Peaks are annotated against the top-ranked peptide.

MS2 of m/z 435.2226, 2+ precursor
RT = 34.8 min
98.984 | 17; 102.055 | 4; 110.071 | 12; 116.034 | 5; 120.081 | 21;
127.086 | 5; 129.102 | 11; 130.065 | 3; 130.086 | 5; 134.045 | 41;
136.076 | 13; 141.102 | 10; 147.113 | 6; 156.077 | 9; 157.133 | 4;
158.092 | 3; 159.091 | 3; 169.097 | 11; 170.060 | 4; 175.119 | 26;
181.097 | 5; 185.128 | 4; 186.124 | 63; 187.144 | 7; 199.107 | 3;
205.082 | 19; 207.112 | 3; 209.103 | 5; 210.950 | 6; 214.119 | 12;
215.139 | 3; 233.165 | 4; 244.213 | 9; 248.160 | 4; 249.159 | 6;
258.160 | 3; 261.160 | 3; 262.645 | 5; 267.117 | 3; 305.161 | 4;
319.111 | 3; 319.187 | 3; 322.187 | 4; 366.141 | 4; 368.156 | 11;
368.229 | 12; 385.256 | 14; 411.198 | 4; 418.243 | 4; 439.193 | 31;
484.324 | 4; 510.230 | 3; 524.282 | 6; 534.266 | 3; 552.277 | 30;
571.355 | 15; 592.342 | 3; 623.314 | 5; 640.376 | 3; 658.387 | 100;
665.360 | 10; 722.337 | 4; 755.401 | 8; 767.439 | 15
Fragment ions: y1 (134.045), y2 (205.082), b3 (368.156), b4 (439.193), b5 (552.277), b6 (665.360), y1-H2O (116.034), b5-H2O (534.266), a4 (411.198), a5 (524.282), int. HAI (322.187), immonium E (102.055), immonium H (110.071)
Rank 1: TEHAILAD
Match confidence: high
Could also be: none
Monoisotopic mass: 868.4290 Da
Explained intensity: 26%
Protein: Uncharacterized protein (EHI_161930, C4M6N6)
Position in protein: 276-283
Taxon: Entamoeba histolytica
Residues the ladder does not order: T1-H3

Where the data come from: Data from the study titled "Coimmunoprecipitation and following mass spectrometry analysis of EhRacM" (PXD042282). Origin (species): Entamoeba histolytica HM-1:IMSS. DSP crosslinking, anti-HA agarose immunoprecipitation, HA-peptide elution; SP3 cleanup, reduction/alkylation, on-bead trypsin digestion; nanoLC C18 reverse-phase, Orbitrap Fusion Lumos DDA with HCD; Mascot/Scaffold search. Experimental condition: strain: HM-1:IMSS; material: trophozoites; genotype: HA-EhRacM overexpression; treatment: DSP crosslinking; medium: BIS medium; extract: anti-HA co-immunoprecipitation eluate. Digest: trypsin. Tandem mass spectra were obtained on Orbitrap Fusion Lumos.